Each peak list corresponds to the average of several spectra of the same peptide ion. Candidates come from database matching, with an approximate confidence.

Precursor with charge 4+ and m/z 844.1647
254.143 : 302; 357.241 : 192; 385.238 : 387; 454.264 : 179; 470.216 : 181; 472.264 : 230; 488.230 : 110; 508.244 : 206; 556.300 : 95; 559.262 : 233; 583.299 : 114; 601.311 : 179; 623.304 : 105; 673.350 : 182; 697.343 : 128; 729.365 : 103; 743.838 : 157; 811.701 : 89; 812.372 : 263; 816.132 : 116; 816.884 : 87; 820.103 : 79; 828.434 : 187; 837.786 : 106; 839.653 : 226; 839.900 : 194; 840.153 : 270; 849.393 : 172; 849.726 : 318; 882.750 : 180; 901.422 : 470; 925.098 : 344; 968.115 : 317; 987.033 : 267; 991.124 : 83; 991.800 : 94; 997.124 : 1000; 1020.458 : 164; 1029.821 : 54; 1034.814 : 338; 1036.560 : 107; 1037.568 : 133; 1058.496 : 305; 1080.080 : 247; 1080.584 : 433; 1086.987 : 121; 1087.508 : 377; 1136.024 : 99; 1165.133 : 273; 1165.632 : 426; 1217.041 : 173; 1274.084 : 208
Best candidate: ISALSEAGVIYVMTHDSIGLGEDGPTHQPIEH (prob. 0.90)
Formula: C147H229N39O50S; Monoisotopic mass: 3372.6296 Da; Matched intensity: 58%; Cleavages seen: 13 of 31; Order taken from the database: A7-G8, Y11-M13, T14-I18, G19-D23, G24-H27, Q28-H32
Explained peaks: 254.14 is b3-H2O, 357.24 is a4, 385.24 is b4, 454.26 is b5-H2O, 472.26 is b5, 508.24 is y9^2, 583.30 is b6-H2O, 601.31 is b6, 623.30 is y5, 729.37 is b8, 743.84 is y14^2, 811.70 is y22^3, 828.43 is b9, 839.65 is precursor-H2O^4, 839.90 is precursor-NH3^4, 840.15 is precursor-NH3^4 13C, 849.39 is y23^3, 849.73 is y23^3 13C, 925.10 is y26^3, 968.12 is y27^3, 997.12 is y28^3, 1020.46 is y19^2, 1034.81 is y29^3, 1058.50 is y30^3, 1087.51 is y31^3, 1217.04 is y22^2

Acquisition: Sample from Zea mays. Fragmentation was done with CID.